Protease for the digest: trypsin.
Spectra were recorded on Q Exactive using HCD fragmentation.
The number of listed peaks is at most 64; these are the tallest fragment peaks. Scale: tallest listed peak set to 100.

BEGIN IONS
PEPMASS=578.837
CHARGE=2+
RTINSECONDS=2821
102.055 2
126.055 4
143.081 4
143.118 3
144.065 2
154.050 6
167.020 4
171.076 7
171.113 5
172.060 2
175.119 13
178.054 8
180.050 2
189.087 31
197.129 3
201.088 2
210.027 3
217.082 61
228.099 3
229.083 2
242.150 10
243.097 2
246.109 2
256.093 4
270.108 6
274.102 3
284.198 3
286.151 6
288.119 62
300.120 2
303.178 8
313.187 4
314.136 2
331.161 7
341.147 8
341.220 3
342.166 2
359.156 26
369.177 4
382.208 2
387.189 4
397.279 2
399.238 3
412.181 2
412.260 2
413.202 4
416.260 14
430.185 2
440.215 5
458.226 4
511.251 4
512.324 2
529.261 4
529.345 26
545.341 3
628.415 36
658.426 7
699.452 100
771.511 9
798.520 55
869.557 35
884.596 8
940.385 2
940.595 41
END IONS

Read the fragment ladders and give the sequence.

Precursor record: m/z 578.837 | charge 2+ | neutral mass 1155.659 Da.

Here is the y series, read from the C-terminus and starting from water plus a proton (19.018):
y1 175.119: +156.101 = R
y2 303.178: +128.059 = Q
y3 416.260: +113.082 = L/I
y4 529.345: +113.085 = L/I
y5 628.415: +99.070 = V
y6 699.452: +71.037 = A
y7 798.520: +99.068 = V
y8 869.557: +71.037 = A
y9 940.595: +71.038 = A
Going from the last y ion to the whole peptide (MH+): 216.07 = possibly D + T, or E + S (order not shown)

b series from the N-terminal end, starting value H+ (1.007):
b2 217.082: +216.075 = possibly D + T, or E + S (order not shown)
b3 288.119: +71.037 = A
b4 359.156: +71.037 = A
b5 458.226: +99.070 = V
b6 529.261: +71.035 = A

These steps get as far as <gap 216.075>AAVAVLLQR, leaving the gaps open. L stands for leucine or isoleucine, which have the same mass.

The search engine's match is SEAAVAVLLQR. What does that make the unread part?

SE weighs 216.075, for the gap of 216.075.
Total: 1155.661 Da calculated, 1155.659 Da from the precursor.

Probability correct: 99%
Matched peaks: 102.055: E immonium, 143.081: int AA, 143.118: int AV-CO, 171.113: int AV, 175.119: y1, 189.087: a2, 201.088: int EA, 217.082: b2, 242.150: int LQ, 270.108: b3-H2O, 284.198: int AVL, 286.151: y2-NH3, 288.119: b3, 303.178: y2, 313.187: int AAVA, 331.161: a4, 341.147: b4-H2O, 341.220: int AVAV, 359.156: b4, 397.279: int AVLL, 399.238: y3-NH3, 416.260: y3, 440.215: b5-H2O, 458.226: b5, 511.251: b6-H2O, 512.324: y4-NH3, 529.261: b6, 529.345: y4, 628.415: y5, 699.452: y6, 798.520: y7, 869.557: y8, 940.595: y9